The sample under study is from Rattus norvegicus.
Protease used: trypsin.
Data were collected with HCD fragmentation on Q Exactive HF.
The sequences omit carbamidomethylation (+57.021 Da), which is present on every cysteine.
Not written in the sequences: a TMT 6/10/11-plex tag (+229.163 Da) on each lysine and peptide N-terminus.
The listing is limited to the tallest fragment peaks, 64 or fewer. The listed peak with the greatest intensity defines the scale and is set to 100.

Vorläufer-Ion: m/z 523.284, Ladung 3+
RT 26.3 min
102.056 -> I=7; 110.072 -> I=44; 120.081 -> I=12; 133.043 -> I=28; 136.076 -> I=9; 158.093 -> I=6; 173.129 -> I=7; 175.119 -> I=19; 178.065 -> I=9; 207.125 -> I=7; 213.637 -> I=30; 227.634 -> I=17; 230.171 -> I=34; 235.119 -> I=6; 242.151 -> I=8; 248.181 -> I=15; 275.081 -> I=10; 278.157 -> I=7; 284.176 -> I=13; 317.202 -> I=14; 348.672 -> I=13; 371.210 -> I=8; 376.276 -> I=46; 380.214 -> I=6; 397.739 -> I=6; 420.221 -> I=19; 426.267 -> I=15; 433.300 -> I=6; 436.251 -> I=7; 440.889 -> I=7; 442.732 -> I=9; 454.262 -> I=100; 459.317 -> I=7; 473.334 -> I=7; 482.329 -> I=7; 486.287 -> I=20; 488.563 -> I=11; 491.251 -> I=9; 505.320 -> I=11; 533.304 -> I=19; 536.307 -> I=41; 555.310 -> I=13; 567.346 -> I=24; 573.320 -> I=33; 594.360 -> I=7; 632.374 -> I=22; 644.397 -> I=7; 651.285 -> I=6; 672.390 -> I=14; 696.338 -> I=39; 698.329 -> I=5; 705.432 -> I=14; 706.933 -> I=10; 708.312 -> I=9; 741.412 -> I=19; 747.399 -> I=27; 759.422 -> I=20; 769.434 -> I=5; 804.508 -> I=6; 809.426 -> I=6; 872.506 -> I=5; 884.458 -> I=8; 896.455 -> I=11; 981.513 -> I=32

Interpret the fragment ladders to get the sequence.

In neutral form, the 3+ precursor at m/z 523.284 has a mass of 1566.830 Da.

For the y series, read from the C-terminus and start from water plus a proton (19.018):
y1 376.276: +357.258 = K(+229.16)
y2 536.307: +160.031 = C(+57.02)
y3 696.338: +160.031 = C(+57.02)
y4 809.426: +113.088 = L/I
y5 896.455: +87.029 = S
From the last y ion to the whole peptide (MH+): 671.38 = a gap that this step does not resolve

The b series is read from the N-terminus and starts from a proton (1.007):
b? 486.287: +485.280 = a mass that would fit Q + Q, after taking off the terminal +229.16
b? 573.320: +87.033 = S
b? 672.390: +99.070 = V
b? 759.422: +87.032 = S
b? 872.506: +113.084 = L/I
Last b ion to whole peptide (MH+, less water): 677.32 = a gap that this step does not resolve

That gives {485.280}SVSLCCK; these steps do not settle the rest. Any L could be I.

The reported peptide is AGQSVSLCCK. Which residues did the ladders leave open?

- (+229.16)-AGQ: calculated 485.280, observed 485.280
Peptide mass: 1566.826 Da (calculated).

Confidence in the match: 0.99
Annotated peaks:
mz,ion
133.043,Imm-C(cam)
230.171,intact tag
348.672,y3++
376.276,y1
486.287,b3
536.307,y2
555.310,b4-H2O
573.320,b4
644.397,a5
672.390,b5
696.338,y3
741.412,b6-H2O
759.422,b6
809.426,y4
872.506,b7
896.455,y5